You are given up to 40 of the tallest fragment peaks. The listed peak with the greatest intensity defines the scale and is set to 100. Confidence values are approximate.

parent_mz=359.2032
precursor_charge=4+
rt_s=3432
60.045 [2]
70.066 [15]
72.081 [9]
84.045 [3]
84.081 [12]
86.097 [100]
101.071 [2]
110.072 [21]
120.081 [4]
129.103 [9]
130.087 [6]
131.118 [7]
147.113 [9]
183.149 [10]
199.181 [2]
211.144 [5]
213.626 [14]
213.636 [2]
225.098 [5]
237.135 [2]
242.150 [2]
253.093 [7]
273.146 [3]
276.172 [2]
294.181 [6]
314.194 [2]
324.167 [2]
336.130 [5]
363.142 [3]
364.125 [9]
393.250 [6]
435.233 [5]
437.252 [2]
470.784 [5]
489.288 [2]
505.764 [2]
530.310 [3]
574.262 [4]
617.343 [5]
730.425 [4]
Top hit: LQDHPILSHVFK
Est. probability: 99%
Error: +0.7 ppm; Matched intensity: 83%; Backbone bonds with an ion: 8 of 11; Source protein: Glucose-methanol-choline oxidoreductase (CNAG_05258, J9VS38); Protein's organism: Cryptococcus neoformans; Neutral mass: 1432.784 Da; Termini: one end was not made by the enzyme; Residues whose order the peaks leave open: L1-Q2, D3-H4, P5-I6
What each peak is: 147.113 [y(1)] | 294.181 [y(2)] | 393.250 [y(3)] | 530.310 [y(4)] | 617.343 [y(5)] | 730.425 [y(6)] | 470.784 [y(8)^2] | 314.194 [y(8)^3] | 242.150 [b(2)] | 129.103 [y(1)-H2O] | 130.087 [y(1)-NH3] | 276.172 [y(2)-H2O] | 574.262 [b(5)-NH3] | 183.149 [int. PI-CO] | 211.144 [int. PI] | 225.098 [int. SH] | 237.135 [int. HV] | 253.093 [int. DH] | 324.167 [int. SHV] | 437.252 [int. LSHV] | 60.045 [immonium S] | 70.066 [immonium P] | 72.081 [immonium V] | 84.045 [immonium Q-NH3] | 84.081 [immonium K-NH3] | 86.097 [immonium L/I] | 101.071 [immonium Q] | 110.072 [immonium H] | 120.081 [immonium F]

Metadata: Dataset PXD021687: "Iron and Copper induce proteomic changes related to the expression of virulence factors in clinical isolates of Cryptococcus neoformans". organism=Cryptococcus neoformans VNI. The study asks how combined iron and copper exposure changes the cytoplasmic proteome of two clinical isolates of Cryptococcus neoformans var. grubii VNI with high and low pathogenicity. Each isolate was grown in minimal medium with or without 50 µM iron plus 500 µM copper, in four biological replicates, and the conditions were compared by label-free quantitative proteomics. Sample conditions: strain: clinical isolate 2807 (VNI); material: cytoplasmic protein extract of yeast cells; medium: minimal medium. The proteins underwent trypsin digestion. Tandem mass spectra were obtained on Q Exactive HF.